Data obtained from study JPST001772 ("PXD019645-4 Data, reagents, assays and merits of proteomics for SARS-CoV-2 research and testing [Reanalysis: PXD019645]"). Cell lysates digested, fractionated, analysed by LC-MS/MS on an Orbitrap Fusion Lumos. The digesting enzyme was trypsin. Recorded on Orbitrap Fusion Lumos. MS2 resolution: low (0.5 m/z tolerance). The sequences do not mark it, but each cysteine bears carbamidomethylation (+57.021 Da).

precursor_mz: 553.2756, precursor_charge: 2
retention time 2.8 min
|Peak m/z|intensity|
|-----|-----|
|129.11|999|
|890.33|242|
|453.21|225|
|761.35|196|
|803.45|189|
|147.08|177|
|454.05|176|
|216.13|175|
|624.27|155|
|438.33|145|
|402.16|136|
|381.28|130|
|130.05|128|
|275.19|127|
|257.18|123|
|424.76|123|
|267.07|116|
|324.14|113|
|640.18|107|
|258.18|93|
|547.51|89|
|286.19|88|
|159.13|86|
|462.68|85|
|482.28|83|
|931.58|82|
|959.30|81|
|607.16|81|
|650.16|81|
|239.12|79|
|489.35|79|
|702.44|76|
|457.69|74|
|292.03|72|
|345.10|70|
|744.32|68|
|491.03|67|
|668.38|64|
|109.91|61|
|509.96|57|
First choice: SKEHWYQK 99%
Modified residues: none
Elemental formula: C51H72N14O14
Monoisotopic mass: 1104.5352 Da
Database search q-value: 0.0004
Order not shown by the fragments: none
Ions assigned: y1-H2O 129.11 | y1 147.08 | immonium W 159.13 | b2 216.13 | y2-H2O 257.18 | y2 275.19 | b3 345.10 | y5(2+) 381.28 | y3 438.33 | b4 482.28 | y7(2+) 509.96 | y4 624.27 | b5 668.38 | y5-NH3 744.32 | y5 761.35 | y6 890.33 | b7 959.30